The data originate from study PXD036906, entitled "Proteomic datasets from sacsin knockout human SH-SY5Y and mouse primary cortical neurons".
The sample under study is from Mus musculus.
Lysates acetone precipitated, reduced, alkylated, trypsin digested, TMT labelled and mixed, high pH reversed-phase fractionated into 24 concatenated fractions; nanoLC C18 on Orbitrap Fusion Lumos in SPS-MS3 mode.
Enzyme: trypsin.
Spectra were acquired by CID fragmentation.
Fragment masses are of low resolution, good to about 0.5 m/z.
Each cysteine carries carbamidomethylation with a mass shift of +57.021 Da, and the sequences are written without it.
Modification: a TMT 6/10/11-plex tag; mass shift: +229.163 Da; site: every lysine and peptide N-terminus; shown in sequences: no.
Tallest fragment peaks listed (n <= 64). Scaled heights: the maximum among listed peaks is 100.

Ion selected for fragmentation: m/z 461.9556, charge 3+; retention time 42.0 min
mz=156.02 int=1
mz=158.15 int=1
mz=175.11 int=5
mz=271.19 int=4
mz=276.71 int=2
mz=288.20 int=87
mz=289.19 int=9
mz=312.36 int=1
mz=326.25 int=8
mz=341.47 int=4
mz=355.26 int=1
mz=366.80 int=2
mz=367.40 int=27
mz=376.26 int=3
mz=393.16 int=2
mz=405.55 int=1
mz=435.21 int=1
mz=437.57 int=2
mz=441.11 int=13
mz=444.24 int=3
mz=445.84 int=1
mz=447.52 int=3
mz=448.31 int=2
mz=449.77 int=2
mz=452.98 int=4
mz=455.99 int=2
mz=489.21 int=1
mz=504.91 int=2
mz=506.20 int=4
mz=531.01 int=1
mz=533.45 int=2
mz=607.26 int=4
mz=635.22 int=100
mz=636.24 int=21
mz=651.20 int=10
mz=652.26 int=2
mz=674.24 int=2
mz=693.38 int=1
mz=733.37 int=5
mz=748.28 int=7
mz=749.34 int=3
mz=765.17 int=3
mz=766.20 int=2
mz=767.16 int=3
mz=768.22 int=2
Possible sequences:
  NHAVPFLK [95%]
Modified residues: only the fixed ones
Precursor error: +0.7 ppm
Bonds covered: 4 of 7
Organism: Mus musculus
Observed mass: 1382.845 Da
Stretches of unproven order: N1-A3, F6-L7
Assignments: 376.26 (y1); 733.37 (y4); 367.40 (y4²⁺); 276.71 (b3²⁺); 651.20 (b4); 326.25 (b4²⁺); 748.28 (b5); 455.99 (precursor-H2O³⁺); 652.26 (b4 13C); 749.34 (b5 13C)